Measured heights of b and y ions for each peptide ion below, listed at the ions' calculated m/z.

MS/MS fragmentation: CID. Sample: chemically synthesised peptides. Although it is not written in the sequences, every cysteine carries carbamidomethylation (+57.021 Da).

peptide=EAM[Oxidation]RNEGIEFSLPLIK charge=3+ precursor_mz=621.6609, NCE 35
187.144 2 y(3)(2+)
201.087 3 b(2)
252.615 2 b(4)(2+)
260.197 2 y(2)
335.729 2 y(6)(2+)
348.122 2 b(3)
373.281 1 y(3)
402.669 4 b(7)(2+)
409.263 16 y(7)(2+)
459.211 32 b(8)(2+)
470.334 59 y(4)
473.784 9 y(8)(2+)
504.223 3 b(4)
523.732 56 b(9)(2+)
530.326 12 y(9)(2+)
558.837 12 y(10)(2+)
583.418 47 y(5)
597.266 44 b(10)(2+)
640.782 13 b(11)(2+)
670.450 48 y(6)
680.380 5 y(12)(2+)
697.324 16 b(12)(2+)
745.851 2 b(13)(2+)
747.309 7 b(6)
758.430 5 y(13)(2+)
802.393 21 b(14)(2+)
804.331 12 b(7)
817.518 100 y(7)
831.948 10 y(14)(2+)
858.935 42 b(15)(2+)
867.466 13 y(15)(2+)
917.415 19 b(8)
946.561 51 y(8)
1046.457 5 b(9)
1059.645 1 y(9)
1116.666 3 y(10)

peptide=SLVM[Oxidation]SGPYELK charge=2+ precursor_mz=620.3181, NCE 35
201.123 8 b(2)
260.197 8 y(2)
300.192 10 b(3)
389.239 5 y(3)
447.227 13 b(4)
470.726 6 y(8)(2+)
520.260 100 y(9)(2+)
534.259 9 b(5)
576.802 3 y(10)(2+)
591.281 5 b(6)
649.356 9 y(5)
706.377 25 y(6)
793.409 41 y(7)
851.397 4 b(8)
940.444 46 y(8)
980.439 12 b(9)
1039.513 15 y(9)
1093.523 8 b(10)

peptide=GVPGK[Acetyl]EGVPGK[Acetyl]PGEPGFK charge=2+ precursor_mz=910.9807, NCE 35
448.255 8 y(4)
481.277 1 b(5)
610.320 6 b(6)
667.341 1 b(7)
731.372 22 y(7)
766.409 23 b(8)
832.936 100 y(16)(2+)
901.478 1 y(8)
1055.552 40 y(10)
1090.589 17 b(11)
1211.642 4 y(12)
1340.684 2 y(13)
1373.706 8 b(14)

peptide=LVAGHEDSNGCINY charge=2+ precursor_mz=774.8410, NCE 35
296.124 18 y(2)
409.208 6 y(3)
478.277 2 b(5)
490.725 1 b(10)(2+)
569.239 7 y(4)
570.741 7 b(11)(2+)
604.735 3 y(10)(2+)
607.320 4 b(6)
626.260 8 y(5)
627.283 17 b(12)(2+)
668.765 10 y(12)(2+)
684.304 100 b(13)(2+)
718.299 1 y(13)(2+)
722.347 9 b(7)
740.303 5 y(6)
809.379 7 b(8)
827.335 5 y(7)
923.422 16 b(9)
942.362 1 y(8)
980.443 8 b(10)
1140.474 28 b(11)
1253.558 72 b(12)
1265.485 3 y(11)
1336.522 3 y(12)

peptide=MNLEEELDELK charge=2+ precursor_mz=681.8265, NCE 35
246.091 30 b(2)
260.197 7 y(2)
359.175 26 b(3)
389.239 12 y(3)
488.217 22 b(4)
502.743 1 y(8)(2+)
504.266 40 y(4)
559.285 12 y(9)(2+)
616.306 14 y(10)(2+)
617.350 44 y(5)
746.303 45 b(6)
859.387 14 b(7)
875.436 90 y(7)
974.414 17 b(8)
1004.478 100 y(8)
1103.456 12 b(9)
1117.562 81 y(9)
1216.540 16 b(10)
1231.605 17 y(10)

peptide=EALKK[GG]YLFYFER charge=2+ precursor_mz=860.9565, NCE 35
304.162 4 y(2)
314.171 2 b(3)
424.237 2 b(6)(2+)
442.266 2 b(4)
451.230 16 y(3)
519.258 2 y(7)(2+)
614.293 37 y(4)
640.327 5 y(8)(2+)
684.404 12 b(5)
704.375 54 y(9)(2+)
761.362 98 y(5)
796.435 27 y(11)(2+)
847.467 4 b(6)
874.446 33 y(6)
960.551 10 b(7)
1037.509 100 y(7)
1107.620 11 b(8)
1270.683 8 b(9)
1279.647 67 y(8)
1407.742 6 y(9)
1417.751 2 b(10)
1546.794 7 b(11)

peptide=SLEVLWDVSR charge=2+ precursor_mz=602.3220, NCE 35
175.119 2 y(1)
201.123 8 b(2)
262.151 11 y(2)
330.166 17 b(3)
331.666 2 y(5)(2+)
361.219 8 y(3)
388.208 2 y(6)(2+)
429.234 28 b(4)
476.246 39 y(4)
502.264 8 y(8)(2+)
542.318 55 b(5)
558.806 5 y(9)(2+)
662.326 100 y(5)
728.398 23 b(6)
775.410 55 y(6)
843.425 7 b(7)
874.478 21 y(7)
942.493 18 b(8)
1003.521 13 y(8)
1029.525 9 b(9)

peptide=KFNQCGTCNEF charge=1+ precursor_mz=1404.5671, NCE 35
518.272 4 b(4)
569.202 2 y(4)
670.250 2 y(5)
678.303 12 b(5)
727.272 4 y(6)
735.324 7 b(6)
836.372 16 b(7)
887.302 20 y(7)
996.403 26 b(8)
1015.361 16 y(8)
1110.446 44 b(9)
1129.404 18 y(9)
1239.488 100 b(10)
1276.472 15 y(10)

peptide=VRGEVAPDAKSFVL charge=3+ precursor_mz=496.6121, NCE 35
306.677 11 b(6)(2+)
355.203 2 b(7)(2+)
412.717 1 b(8)(2+)
438.745 73 y(8)(2+)
448.235 1 b(9)(2+)
465.271 1 y(4)
474.263 3 y(9)(2+)
541.309 4 b(5)
593.366 1 y(5)
612.346 45 b(6)
629.333 6 b(12)(2+)
664.403 2 y(6)
678.867 100 b(13)(2+)
779.430 2 y(7)
876.483 9 y(8)

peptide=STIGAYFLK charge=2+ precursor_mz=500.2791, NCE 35
147.113 3 y(1)
189.087 19 b(2)
260.197 8 y(2)
285.668 4 y(4)(2+)
302.171 7 b(3)
321.186 1 y(5)(2+)
349.697 1 y(6)(2+)
359.193 11 b(4)
406.239 62 y(7)(2+)
407.265 10 y(3)
430.230 10 b(5)
456.763 17 y(8)(2+)
570.329 18 y(4)
593.293 11 b(6)
641.366 31 y(5)
698.387 100 y(6)
740.361 5 b(7)
811.471 72 y(7)
853.445 6 b(8)

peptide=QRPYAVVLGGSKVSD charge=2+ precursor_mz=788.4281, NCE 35
628.859 24 b(12)(2+)
649.315 24 y(7)
678.393 100 b(13)(2+)
715.389 18 b(6)
721.909 88 b(14)(2+)
762.399 24 y(8)
814.457 29 b(7)
861.468 18 y(9)
927.541 35 b(8)
984.562 12 b(9)
1041.584 12 b(10)
1128.616 18 b(11)
1291.689 18 y(13)

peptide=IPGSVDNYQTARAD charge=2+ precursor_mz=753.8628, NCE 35
361.183 3 y(3)
432.220 3 y(4)
454.266 2 b(5)
533.268 9 y(5)
569.293 5 b(6)
648.794 1 y(12)(2+)
651.826 9 b(12)(2+)
661.326 6 y(6)
683.336 2 b(7)
687.344 9 b(13)(2+)
697.321 100 y(13)(2+)
824.390 5 y(7)
938.433 14 y(8)
974.458 2 b(9)
1053.460 15 y(9)
1146.543 1 b(11)
1152.528 4 y(10)
1239.560 3 y(11)
1296.582 8 y(12)
1393.634 1 y(13)

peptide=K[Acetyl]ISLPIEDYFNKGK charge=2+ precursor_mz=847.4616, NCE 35
284.197 12 b(2)
332.229 1 y(3)
371.229 17 b(3)
446.272 2 y(4)
484.313 6 b(4)
593.341 3 y(5)
605.809 6 y(10)(2+)
662.351 2 y(11)(2+)
694.450 2 b(6)
705.867 30 y(12)(2+)
756.404 19 y(6)
762.409 3 y(13)(2+)
823.492 2 b(7)
871.431 8 y(7)
938.519 7 b(8)
1000.473 8 y(8)
1113.557 3 y(9)
1210.610 100 y(10)
1323.694 9 y(11)
1362.694 2 b(11)
1410.726 32 y(12)
1490.789 3 b(12)